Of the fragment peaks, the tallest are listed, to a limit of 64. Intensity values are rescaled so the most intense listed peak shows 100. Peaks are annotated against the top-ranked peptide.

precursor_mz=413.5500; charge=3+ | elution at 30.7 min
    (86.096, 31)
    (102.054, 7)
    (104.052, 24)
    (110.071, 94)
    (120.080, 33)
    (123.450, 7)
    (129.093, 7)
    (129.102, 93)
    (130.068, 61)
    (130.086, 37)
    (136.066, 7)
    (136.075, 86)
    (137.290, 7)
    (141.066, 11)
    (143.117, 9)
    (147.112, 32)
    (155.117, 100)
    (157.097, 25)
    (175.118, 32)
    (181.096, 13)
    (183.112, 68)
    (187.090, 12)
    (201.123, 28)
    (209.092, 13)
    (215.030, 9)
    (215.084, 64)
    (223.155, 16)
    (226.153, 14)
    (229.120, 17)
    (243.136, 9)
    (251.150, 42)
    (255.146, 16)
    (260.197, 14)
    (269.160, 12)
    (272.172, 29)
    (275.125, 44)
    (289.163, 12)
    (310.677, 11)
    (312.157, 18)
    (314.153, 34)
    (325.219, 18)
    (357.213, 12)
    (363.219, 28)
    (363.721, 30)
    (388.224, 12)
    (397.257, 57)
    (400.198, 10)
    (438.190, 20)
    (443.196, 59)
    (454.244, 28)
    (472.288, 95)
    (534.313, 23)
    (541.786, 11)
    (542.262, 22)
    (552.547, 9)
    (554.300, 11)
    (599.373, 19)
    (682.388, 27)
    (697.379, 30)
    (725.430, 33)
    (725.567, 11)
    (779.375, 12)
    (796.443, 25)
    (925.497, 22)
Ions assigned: 147.112 (y1+ +K); 260.197 (y2+ +L); 397.257 (y3+ +H); 534.313 (y4+ +H); 697.379 (y5+ +Y); 796.443 (y6+ +V); 925.497 (y7+ +E); 215.084 (b2+ +(+26)-MG); 314.153 (b3+ +V); 443.196 (b4+ +E); 542.262 (b5+ +V); 129.102 (y1-H2O+); 130.086 (y1-NH3+); 454.244 (y7-H2O++); 130.068 (a1+); 187.090 (a2+); 157.097 (internal-GV); 201.123 (internal-VE-CO); 223.155 (internal-HL-CO); 229.120 (internal-VE); 251.150 (internal-HL); 275.125 (internal-HH); 400.198 (internal-VYH); 438.190 (internal-YHH); 86.096 (immonium L/I); 102.054 (immonium E); 104.052 (immonium M); 110.071 (immonium H); 136.075 (immonium Y)
Assignment: (+26)-MGVEVYHHLK
Certainty: 80%

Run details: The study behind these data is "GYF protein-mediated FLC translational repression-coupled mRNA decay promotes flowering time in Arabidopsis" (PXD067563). Species sampled: Arabidopsis thaliana. Conditions of this sample: material: seedlings; time: 1 week old; genotype: gyf-1 complemented with pGYF1-GYF1-GFP; treatment: GFP-Trap pull-down; extract: GFP-Trap immunoprecipitate, on-bead digest. Digestion: trypsin. Recorded with HCD fragmentation (instrument: Orbitrap Eclipse).